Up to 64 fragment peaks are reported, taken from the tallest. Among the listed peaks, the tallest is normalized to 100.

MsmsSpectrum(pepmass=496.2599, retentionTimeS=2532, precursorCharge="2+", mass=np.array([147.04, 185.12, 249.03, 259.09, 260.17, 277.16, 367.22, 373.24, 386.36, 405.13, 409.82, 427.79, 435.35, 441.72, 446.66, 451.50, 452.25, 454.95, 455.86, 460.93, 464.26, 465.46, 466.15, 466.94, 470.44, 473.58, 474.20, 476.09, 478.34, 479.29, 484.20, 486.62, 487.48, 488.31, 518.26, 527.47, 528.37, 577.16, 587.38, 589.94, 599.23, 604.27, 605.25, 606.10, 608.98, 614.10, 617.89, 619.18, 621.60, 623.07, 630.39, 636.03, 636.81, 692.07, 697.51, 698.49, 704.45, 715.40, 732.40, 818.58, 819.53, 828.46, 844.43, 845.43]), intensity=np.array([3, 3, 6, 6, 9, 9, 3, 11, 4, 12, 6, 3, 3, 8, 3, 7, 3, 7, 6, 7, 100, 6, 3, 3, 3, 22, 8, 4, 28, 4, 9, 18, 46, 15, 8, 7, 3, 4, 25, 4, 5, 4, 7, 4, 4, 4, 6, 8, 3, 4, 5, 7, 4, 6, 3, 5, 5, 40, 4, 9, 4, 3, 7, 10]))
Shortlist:
- M[Oxidation]EQVDLIK	almost certain
Precursor mass error: -0.3 ppm
Matched intensity: 36%
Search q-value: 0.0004
Source protein: HTH-type transcriptional regulator MgrA (mgrA, P0C1S0)
Location: 76-83
Peaks accounted for: y1+ = 147.04, y2+ = 260.17, y3+ = 373.24, y4+ = 488.31, y5+ = 587.38, y6+ = 715.40, y7+ = 844.43, b2+ = 277.16, b3+ = 405.13, b5+ = 619.18, b6+ = 732.40, b7+ = 845.43, b2-H2O+ = 259.09, b7-NH3+ = 828.46, a2+ = 249.03, p-H2O++ = 487.48

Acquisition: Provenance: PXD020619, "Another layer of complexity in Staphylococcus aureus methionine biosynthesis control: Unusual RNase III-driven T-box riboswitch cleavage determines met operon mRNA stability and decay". The specimen is from Staphylococcus aureus subsp. aureus str. Newman. The sample: strain: Newman; material: cells; medium: chemically defined medium without methionine; treatment: methionine addition after methionine deprivation; dose: 10 mM methionine; time: 60 min after methionine addition; method: Orbitrap Elite, label-free. The proteins were cleaved with trypsin. Dissociation method: CID. Fragment m/z values are accurate only to about 0.5.